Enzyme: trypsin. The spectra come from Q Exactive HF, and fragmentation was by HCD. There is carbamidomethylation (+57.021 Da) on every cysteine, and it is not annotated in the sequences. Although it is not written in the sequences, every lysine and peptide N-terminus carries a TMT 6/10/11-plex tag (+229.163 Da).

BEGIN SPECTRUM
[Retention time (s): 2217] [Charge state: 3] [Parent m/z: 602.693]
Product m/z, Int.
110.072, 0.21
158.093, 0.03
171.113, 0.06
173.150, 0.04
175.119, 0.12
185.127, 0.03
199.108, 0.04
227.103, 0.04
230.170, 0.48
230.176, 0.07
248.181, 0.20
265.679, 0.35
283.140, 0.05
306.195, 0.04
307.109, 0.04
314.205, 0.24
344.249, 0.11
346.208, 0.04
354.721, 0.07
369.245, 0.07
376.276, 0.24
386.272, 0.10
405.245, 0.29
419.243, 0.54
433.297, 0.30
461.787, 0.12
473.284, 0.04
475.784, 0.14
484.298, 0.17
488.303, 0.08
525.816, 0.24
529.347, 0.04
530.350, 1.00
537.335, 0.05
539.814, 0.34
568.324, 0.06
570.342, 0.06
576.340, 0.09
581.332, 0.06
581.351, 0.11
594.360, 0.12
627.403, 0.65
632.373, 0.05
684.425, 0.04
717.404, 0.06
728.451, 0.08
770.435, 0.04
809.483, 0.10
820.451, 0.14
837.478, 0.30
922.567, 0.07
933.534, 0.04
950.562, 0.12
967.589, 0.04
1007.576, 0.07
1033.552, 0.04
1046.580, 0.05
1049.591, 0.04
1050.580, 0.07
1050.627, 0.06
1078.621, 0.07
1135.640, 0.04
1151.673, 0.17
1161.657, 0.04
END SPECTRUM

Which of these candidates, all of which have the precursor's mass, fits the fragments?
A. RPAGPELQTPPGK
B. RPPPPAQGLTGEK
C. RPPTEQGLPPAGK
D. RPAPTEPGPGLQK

Option A: RPAGPELQTPPGK.

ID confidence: 99%
Peak assignments:
- 171.113: int. TP-28
- 199.108: int. TP
- 227.103: int. PE
- 230.170: cleaved tag
- 265.679: y3^2
- 306.195: b4^2
- 314.205: y4^2
- 346.208: b5-17^2
- 354.721: b5^2
- 376.276: y1
- 386.272: b1
- 419.243: b6^2
- 433.297: y2
- 475.784: b7^2
- 530.350: y3
- 537.335: b3-17
- 539.814: b8^2
- 581.332: b9-18^2
- 594.360: b4-17
- 627.403: y4
- 728.451: y5
- 809.483: a6
- 820.451: b6-17
- 837.478: b6
- 922.567: a7
- 933.534: b7-17
- 950.562: b7
- 1050.627: a8
- 1078.621: b8
- 1161.657: b9-18